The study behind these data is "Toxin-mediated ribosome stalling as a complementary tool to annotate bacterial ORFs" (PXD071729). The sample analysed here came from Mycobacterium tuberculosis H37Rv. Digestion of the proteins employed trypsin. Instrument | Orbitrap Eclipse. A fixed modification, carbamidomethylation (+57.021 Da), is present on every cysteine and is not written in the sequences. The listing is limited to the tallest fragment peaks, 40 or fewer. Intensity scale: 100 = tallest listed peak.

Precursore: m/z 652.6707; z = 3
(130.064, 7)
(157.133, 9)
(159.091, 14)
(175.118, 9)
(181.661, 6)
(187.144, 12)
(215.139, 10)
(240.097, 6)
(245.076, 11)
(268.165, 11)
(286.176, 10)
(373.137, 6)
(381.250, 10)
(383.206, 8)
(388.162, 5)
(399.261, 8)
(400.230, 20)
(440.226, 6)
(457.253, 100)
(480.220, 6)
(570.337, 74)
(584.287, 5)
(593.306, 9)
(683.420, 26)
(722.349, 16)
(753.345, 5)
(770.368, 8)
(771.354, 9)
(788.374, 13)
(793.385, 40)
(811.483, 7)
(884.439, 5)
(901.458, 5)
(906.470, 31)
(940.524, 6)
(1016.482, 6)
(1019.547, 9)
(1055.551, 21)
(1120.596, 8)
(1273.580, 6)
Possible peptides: {"ITWSNWIDEQLLGPQR": 0.99}
Mods: none | Elemental formula: C89H134N24O26 | Calculated mass: 1954.9901 Da | Explained intensity: 71% | Bond coverage: 10 of 15 | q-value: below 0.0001 | Organism: Mycobacterium tuberculosis | Order not shown by the fragments: I1-T2, W3-W6, P14-Q15
What each peak is:
y4	457.253
y5	570.337
y6	683.420
y9	1055.551
y3	400.230
immonium W	159.091
b6	788.374
a2	187.144
internal LGP	268.165
internal DE	245.076
internal LLGP	381.250
b2	215.139
b6-NH3	771.354
y1	175.118
b6-H2O	770.368
b3-H2O	383.206
y7	811.483
b8	1016.482
internal DEQ	373.137
y4-NH3	440.226
y8	940.524
b10	1273.580
b5-H2O	584.287
b7	901.458
internal WSN	388.162
b7-NH3	884.439